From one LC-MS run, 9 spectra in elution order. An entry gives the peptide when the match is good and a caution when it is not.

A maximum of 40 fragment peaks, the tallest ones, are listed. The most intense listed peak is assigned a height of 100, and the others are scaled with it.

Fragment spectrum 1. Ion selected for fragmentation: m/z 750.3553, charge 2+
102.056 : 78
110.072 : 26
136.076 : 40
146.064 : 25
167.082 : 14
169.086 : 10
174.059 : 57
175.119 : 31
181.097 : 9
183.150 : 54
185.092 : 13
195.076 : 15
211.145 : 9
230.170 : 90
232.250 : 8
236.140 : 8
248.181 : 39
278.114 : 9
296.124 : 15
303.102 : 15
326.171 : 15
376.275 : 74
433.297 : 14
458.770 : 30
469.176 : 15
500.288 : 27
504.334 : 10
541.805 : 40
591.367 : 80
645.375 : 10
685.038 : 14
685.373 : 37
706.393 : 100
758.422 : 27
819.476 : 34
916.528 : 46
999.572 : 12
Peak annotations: 376.275 = y1+ +K[+229.1629], 504.334 = y2+ +Q, 591.367 = y3+ +S, 174.059 = b1+ +[+42.0106]-M, 303.102 = b2+ +E, 146.064 = a1+, 102.056 = E immonium, 230.170 = cleaved tag
Peptide: [+42.0106]-METT[+79.9663]PLNSQK[+229.1629]
Confidence: 0.80
Next best: [+42.0106]-MET[+79.9663]TPLNSQK[+229.1629] (prob. 0.15)
Positional isomers that this scan does not fully resolve.

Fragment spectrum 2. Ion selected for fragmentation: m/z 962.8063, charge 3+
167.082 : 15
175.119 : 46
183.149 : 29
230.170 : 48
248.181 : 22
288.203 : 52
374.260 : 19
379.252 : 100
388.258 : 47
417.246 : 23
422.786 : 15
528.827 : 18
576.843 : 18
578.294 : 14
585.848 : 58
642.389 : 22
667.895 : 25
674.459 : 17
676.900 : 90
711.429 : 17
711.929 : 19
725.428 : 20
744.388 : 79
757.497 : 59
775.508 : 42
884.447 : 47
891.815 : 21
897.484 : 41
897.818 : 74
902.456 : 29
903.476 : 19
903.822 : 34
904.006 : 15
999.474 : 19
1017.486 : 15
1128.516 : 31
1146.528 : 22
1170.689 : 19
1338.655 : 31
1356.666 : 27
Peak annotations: 175.119 = y1+ +R, 288.203 = y2+ +L, 417.246 = y3+ +E, 744.388 = y6+ +PTE, 674.459 = b2+ +[+229.1629]-SK[+229.1629], 775.508 = b3+ +T, 388.258 = b3++, 528.827 = b6++ +PPS, 1170.689 = b7+ +N, 585.848 = b7++, 642.389 = b8++ +L, 884.447 = y8-H3PO4+, 999.474 = y9-H3PO4+, 1128.516 = y10-H3PO4+, 1338.655 = y12-H3PO4+, 757.497 = b3-H2O+, 379.252 = b3-H2O++, 576.843 = b7-H2O++, 676.900 = b9-H3PO4++, 725.428 = b10-H3PO4++, 904.006 = b13-H3PO4++, 230.170 = cleaved tag
Peptide: [+229.1629]-SK[+229.1629]TPPSNLS[+79.9663]PIEDAS[+79.9663]PTEELR
Confidence: 0.99
Modified residues: a TMT 6/10/11-plex tag on the N-terminus, a TMT 6/10/11-plex tag on K2, phosphorylation on S9 and phosphorylation on S15; Molecular formula: C112[13C]8H200N28[15N]2O47P2; Precursor error: +3.6 ppm; Residues the ladder does not order: S1-K2, P4-S6, S9-S15, P16-E18

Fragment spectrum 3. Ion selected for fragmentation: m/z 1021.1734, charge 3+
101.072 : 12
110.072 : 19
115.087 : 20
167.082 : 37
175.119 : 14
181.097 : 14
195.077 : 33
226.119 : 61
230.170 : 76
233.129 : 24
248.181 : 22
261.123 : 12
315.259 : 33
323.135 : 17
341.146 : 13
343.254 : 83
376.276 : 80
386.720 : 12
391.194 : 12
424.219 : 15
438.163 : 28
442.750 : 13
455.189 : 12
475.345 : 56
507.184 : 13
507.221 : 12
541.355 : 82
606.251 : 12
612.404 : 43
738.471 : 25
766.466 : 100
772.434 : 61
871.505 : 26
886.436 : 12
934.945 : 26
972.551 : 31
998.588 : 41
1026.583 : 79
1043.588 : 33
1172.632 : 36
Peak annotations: 376.276 = y1+ +K[+229.1629], 475.345 = y2+ +V, 612.404 = y3+ +H, 772.434 = y4+ +C[+57.0215], 386.720 = y4++, 871.505 = y5+ +V, 972.551 = y6+ +T, 1043.588 = y7+ +A, 1172.632 = y8+ +E, 886.436 = y13++, 343.254 = b1+ +[+229.1629]-L, 541.355 = b3+ +PT, 766.466 = b5+ +PQ, 1026.583 = b7+ +PY, 315.259 = a1+, 738.471 = a5+, 998.588 = a7+, 226.119 = PQ internal, 233.129 = PY-CO internal, 261.123 = PY internal, 341.146 = PQD internal, 424.219 = PTPQ internal, 101.072 = Q immonium, 110.072 = H immonium, 230.170 = cleaved tag
Peptide: [+229.1629]-LPTPQPYPS[+79.9663]PQDC[+57.0215]VEATVC[+57.0215]HVK[+229.1629]
Confidence: 0.99
Modified residues: a TMT 6/10/11-plex tag on the N-terminus, phosphorylation on S9, carbamidomethylation on C13, carbamidomethylation on C19 and a TMT 6/10/11-plex tag on K22; Molecular formula: C126[13C]8H212N31[15N]2O42PS2; Precursor error: +4.2 ppm; Residues the ladder does not order: P2-T3, P4-Q5, P6-Y7, P8-S9, P10-V14

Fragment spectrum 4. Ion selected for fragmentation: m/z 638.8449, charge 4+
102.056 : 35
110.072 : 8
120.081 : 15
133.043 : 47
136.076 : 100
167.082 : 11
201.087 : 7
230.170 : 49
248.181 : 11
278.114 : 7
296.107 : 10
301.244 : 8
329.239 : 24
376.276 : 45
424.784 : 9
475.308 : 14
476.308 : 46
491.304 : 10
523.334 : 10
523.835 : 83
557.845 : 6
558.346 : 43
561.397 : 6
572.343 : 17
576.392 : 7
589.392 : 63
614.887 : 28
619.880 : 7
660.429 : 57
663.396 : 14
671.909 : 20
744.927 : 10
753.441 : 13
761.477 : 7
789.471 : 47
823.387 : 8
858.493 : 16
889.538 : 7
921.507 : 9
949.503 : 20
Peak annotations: 376.276 = y1+ +K[+229.1629], 491.304 = y2+ +D, 424.784 = y3++ +K[+229.1629], 475.308 = y4++ +T, 523.835 = y5++ +P, 329.239 = b1+ +[+229.1629]-V, 476.308 = b2+ +F, 589.392 = b3+ +L, 660.429 = b4+ +A, 789.471 = b5+ +E, 949.503 = b6+ +C[+57.0215], 558.346 = y6-H3PO4++, 614.887 = y7-H3PO4++, 671.909 = y8-H3PO4++, 753.441 = y9-H3PO4++, 301.244 = a1+, 561.397 = a3+, 761.477 = a5+, 921.507 = a6+, 201.087 = AE internal, 278.114 = YN internal, 102.056 = E immonium, 120.081 = F immonium, 133.043 = C(cam) immonium, 136.076 = Y immonium, 230.170 = cleaved tag
Peptide: [+229.1629]-VFLAEC[+57.0215]YNLS[+79.9663]PTK[+229.1629]DK[+229.1629]
Confidence: 0.99
Modified residues: a TMT 6/10/11-plex tag on the N-terminus, carbamidomethylation on C6, phosphorylation on S10, a TMT 6/10/11-plex tag on K13 and a TMT 6/10/11-plex tag on K15; Molecular formula: C104[13C]12H186N22[15N]3O34PS; Precursor error: +5.4 ppm; Residues the ladder does not order: Y7-S10

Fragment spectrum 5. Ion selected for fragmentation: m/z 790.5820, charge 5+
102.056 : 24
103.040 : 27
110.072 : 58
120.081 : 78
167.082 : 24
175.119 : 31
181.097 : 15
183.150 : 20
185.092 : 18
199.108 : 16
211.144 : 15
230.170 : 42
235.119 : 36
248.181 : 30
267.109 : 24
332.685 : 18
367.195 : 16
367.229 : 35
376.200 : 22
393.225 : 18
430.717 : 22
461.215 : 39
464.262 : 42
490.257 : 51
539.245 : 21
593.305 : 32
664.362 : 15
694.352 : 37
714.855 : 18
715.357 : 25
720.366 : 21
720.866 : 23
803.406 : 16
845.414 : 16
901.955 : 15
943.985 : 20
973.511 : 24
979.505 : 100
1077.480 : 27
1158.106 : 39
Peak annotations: 175.119 = y1+ +R, 393.225 = y3+ +FA, 464.262 = y4+ +A, 593.305 = y5+ +E, 694.352 = y6+ +T, 367.229 = b1+ +[+229.1629]-H, 1077.480 = b7+, 539.245 = b7++, 376.200 = y3-NH3+, 430.717 = y8-H3PO4++, 973.511 = y9-H3PO4+, 664.362 = b4-H3PO4+, 332.685 = b4-H3PO4++, 979.505 = b7-H3PO4+, 490.257 = b7-H3PO4++, 720.366 = b11-H3PO4++, 181.097 = PT-H2O internal, 183.150 = PL-CO internal, 199.108 = PT internal, 211.144 = PL internal, 235.119 = PH internal, 267.109 = HE internal, 461.215 = PPHE internal, 102.056 = E immonium, 110.072 = H immonium, 120.081 = F immonium, 230.170 = cleaved tag, 720.866 = b11-H3PO4++ isotope
Peptide: [+229.1629]-HLS[+79.9663]DSLDPPHEPLFAGPDRNPYLLS[+79.9663]PTEAFAR
Confidence: 0.70
Next best: [+229.1629]-HLSDS[+79.9663]LDPPHEPLFAGPDRNPYLLS[+79.9663]PTEAFAR (prob. 0.10); [+229.1629]-HLS[+79.9663]DSLDPPHEPLFAGPDRNPYLLSPT[+79.9663]EAFAR (prob. 0.05)
Positional isomers that this scan does not fully resolve.

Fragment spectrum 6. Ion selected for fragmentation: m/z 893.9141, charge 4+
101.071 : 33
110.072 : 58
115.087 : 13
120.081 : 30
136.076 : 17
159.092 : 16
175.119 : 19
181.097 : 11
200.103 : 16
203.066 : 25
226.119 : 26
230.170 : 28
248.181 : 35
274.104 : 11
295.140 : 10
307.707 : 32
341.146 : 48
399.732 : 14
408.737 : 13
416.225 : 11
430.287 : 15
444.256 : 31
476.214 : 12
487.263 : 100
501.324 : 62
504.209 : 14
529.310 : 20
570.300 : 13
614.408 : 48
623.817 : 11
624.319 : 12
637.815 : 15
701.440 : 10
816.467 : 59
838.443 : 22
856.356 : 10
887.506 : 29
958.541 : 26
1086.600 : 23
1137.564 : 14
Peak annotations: 175.119 = y1+ +R, 487.263 = y5+, 856.356 = y8+ +STT[+79.9663], 430.287 = b2+ +[+229.1629]-TV, 501.324 = b3+ +A, 614.408 = b4+ +I, 701.440 = b5+ +S, 816.467 = b6+ +D, 887.506 = b7+ +A, 958.541 = b8+ +A, 1086.600 = b9+ +Q, 570.300 = y6-H3PO4+, 200.103 = AQ internal, 203.066 = SD internal, 226.119 = PQ internal, 274.104 = SDA internal, 341.146 = PQD internal, 504.209 = PQDY internal, 101.071 = Q immonium, 120.081 = F immonium, 136.076 = Y immonium, 230.170 = cleaved tag
Peptide: [+229.1629]-TVAISDAAQLPQDYC[+57.0215]TT[+79.9663]PGGTLFSTT[+79.9663]PGGTR
Confidence: 0.55
Next best: [+229.1629]-TVAISDAAQLPQDYC[+57.0215]TTPGGT[+79.9663]LFSTT[+79.9663]PGGTR (prob. 0.15); [+229.1629]-TVAISDAAQLPQDYC[+57.0215]T[+79.9663]TPGGTLFSTT[+79.9663]PGGTR (prob. 0.10); [+229.1629]-TVAISDAAQLPQDY[+79.9663]C[+57.0215]TTPGGTLFSTT[+79.9663]PGGTR (prob. 0.05)
Positional isomers that this scan does not fully resolve.

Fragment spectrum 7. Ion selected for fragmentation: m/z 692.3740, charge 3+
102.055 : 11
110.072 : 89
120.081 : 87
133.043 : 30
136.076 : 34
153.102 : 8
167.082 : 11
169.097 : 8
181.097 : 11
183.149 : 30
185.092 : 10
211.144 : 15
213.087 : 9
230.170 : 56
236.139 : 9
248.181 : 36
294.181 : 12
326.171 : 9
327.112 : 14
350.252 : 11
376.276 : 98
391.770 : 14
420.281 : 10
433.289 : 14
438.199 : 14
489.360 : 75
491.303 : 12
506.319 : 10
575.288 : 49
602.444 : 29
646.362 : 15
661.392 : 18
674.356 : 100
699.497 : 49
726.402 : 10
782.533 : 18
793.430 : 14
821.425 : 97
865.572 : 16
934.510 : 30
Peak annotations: 376.276 = y1+ +K[+229.1629], 489.360 = y2+ +L, 602.444 = y3+ +L, 699.497 = y4+ +P, 350.252 = y4++, 575.288 = b3+ +[+229.1629]-DTE, 674.356 = b4+ +V, 821.425 = b5+ +F, 934.510 = b6+ +I, 782.533 = y5-H3PO4+, 391.770 = y5-H3PO4++, 646.362 = a4+, 793.430 = a5+, 183.149 = PL-CO internal, 211.144 = PL internal, 102.055 = E immonium, 120.081 = F immonium, 133.043 = C(cam) immonium, 230.170 = cleaved tag
Peptide: [+229.1629]-DTEVFIC[+57.0215]TT[+79.9663]PLLK[+229.1629]
Confidence: 0.98
Modified residues: a TMT 6/10/11-plex tag on the N-terminus, carbamidomethylation on C7, phosphorylation on T9 and a TMT 6/10/11-plex tag on K13; Molecular formula: C85[13C]8H154N17[15N]2O29PS; Precursor error: +8.4 ppm; Residues the ladder does not order: D1-E3, C7-T9

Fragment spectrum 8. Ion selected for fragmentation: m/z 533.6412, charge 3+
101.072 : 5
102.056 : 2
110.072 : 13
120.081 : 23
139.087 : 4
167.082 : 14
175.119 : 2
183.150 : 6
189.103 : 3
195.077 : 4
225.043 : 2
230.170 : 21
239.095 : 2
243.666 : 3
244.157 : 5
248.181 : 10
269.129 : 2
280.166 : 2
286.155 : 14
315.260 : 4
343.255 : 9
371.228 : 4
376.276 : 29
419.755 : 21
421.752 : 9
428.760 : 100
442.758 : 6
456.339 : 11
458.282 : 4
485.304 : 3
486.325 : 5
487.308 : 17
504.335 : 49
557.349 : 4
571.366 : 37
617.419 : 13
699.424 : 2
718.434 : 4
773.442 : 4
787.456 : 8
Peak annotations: 376.276 = y1+ +K[+229.1629], 504.335 = y2+ +Q, 617.419 = y3+ +I, 343.255 = b1+ +[+229.1629]-L, 456.339 = b2+ +L, 571.366 = b3+ +D, 718.434 = b4+ +F, 486.325 = y2-H2O+, 487.308 = y2-NH3+, 244.157 = y2-NH3++, 787.456 = b5-H3PO4+, 315.260 = a1+, 101.072 = Q immonium, 120.081 = F immonium, 230.170 = cleaved tag
Peptide: [+229.1629]-LLDFS[+79.9663]PIQK[+229.1629]
Confidence: 0.99
Modified residues: a TMT 6/10/11-plex tag on the N-terminus, phosphorylation on S5 and a TMT 6/10/11-plex tag on K9; Molecular formula: C66[13C]8H122N13[15N]2O21P; Precursor error: +8.2 ppm; Residues the ladder does not order: S5-P6

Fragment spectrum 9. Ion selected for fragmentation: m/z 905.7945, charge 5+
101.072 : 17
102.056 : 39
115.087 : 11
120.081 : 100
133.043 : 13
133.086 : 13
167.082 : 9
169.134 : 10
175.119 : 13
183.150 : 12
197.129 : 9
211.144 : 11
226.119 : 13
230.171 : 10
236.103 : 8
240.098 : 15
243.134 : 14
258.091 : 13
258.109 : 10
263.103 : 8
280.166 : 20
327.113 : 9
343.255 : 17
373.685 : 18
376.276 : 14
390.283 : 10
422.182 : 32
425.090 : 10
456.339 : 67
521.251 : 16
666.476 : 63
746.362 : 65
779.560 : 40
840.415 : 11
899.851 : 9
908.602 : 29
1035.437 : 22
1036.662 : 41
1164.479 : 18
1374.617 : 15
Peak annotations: 175.119 = y1+ +R, 422.182 = y3+ +SC[+57.0215], 521.251 = y4+ +V, 746.362 = y6+ +PQ, 373.685 = y6++, 1035.437 = y8+ +EC[+57.0215], 1164.479 = y9+ +E, 1374.617 = y11+ +PL, 899.851 = y14++ +PC[+57.0215]S[+79.9663], 343.255 = b1+ +[+229.1629]-L, 456.339 = b2+ +I, 666.476 = b4+ +PL, 779.560 = b5+ +L, 908.602 = b6+ +E, 1036.662 = b7+ +Q, 169.134 = PV-CO internal, 183.150 = IP-CO internal, 197.129 = PV internal, 211.144 = IP internal, 226.119 = QP internal, 240.098 = EQ-H2O internal, 243.134 = LE internal, 258.091 = PC[+57.0215] internal, 258.109 = EQ internal, 263.103 = FD internal, 425.090 = PC[+57.0215]S[+79.9663] internal, 101.072 = Q immonium, 102.056 = E immonium, 120.081 = F immonium, 133.043 = C(cam) immonium, 230.171 = cleaved tag
Peptide: [+229.1629]-LIPLLEQPVT[+79.9663]EDDSEEEFFDAPC[+57.0215]S[+79.9663]PLEEC[+57.0215]PQVSC[+57.0215]R
Confidence: 0.45
Next best: [+229.1629]-LIPLLEQPVTEDDS[+79.9663]EEEFFDAPC[+57.0215]S[+79.9663]PLEEC[+57.0215]PQVSC[+57.0215]R (prob. 0.40)
Positional isomers that this scan does not fully resolve.

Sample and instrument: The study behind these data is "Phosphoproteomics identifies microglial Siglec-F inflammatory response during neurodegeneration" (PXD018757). The specimen is from Mus musculus. Sample details: method: TMT labelled, phosphopeptide enrichment, LC-MS/MS. The digesting enzyme was trypsin. Fragmented using HCD.